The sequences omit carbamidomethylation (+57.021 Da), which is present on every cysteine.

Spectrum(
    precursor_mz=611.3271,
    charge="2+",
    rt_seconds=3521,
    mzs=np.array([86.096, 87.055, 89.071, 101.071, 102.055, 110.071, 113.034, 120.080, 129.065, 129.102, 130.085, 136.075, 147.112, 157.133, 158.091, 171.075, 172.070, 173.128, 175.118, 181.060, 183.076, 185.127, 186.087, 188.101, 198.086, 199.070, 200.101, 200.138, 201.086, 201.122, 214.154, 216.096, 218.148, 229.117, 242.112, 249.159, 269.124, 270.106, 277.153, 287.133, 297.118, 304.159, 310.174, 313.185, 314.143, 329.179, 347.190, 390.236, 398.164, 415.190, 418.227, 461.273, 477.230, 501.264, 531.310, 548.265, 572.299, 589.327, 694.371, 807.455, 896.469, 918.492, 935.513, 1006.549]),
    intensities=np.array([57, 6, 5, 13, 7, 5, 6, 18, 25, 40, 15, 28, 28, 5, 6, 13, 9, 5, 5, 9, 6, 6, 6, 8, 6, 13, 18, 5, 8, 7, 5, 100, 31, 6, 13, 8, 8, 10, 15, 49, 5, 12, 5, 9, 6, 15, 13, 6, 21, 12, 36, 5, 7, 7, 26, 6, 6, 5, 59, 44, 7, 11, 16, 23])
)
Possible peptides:
1. TNAQIYLAEAK (0.99)
PTMs: none
Monoisotopic mass: 1220.6401 Da
Error: -0.4 ppm
Matched intensity: 82%
Cleavages seen: 9 of 10
Fragment matches: 147.112 y(1); 218.148 y(2); 347.190 y(3); 418.227 y(4); 531.310 y(5); 694.371 y(6); 807.455 y(7); 935.513 y(8); 1006.549 y(9); 216.096 b(2); 287.133 b(3); 415.190 b(4); 129.102 y(1)-H2O; 130.085 y(1)-NH3; 200.138 y(2)-H2O; 201.122 y(2)-NH3; 329.179 y(3)-H2O; 918.492 y(8)-NH3; 198.086 b(2)-H2O; 199.070 b(2)-NH3; 269.124 b(3)-H2O; 270.106 b(3)-NH3; 398.164 b(4)-NH3; 188.101 a(2); 157.133 LA-CO internal; 158.091 NA-CO internal; 183.076 AE-H2O internal; 185.127 LA internal; 186.087 NA internal; 200.101 AQ internal; 201.086 AE internal; 249.159 IY-CO internal; 277.153 IY internal; 313.185 AQI internal; 314.143 NAQ internal; 390.236 IYL internal; 461.273 IYLA internal; 477.230 YLAE internal; 86.096 immonium L/I; 87.055 immonium N; 101.071 immonium Q; 102.055 immonium E; 136.075 immonium Y

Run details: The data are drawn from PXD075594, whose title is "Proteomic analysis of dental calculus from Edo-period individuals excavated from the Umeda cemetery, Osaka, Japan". Conditions of this sample: organism: Homo sapiens; material: dental calculus (archaeological). Enzyme used for proteolysis: trypsin. Precursors were fragmented using HCD; instrument: Q Exactive Plus.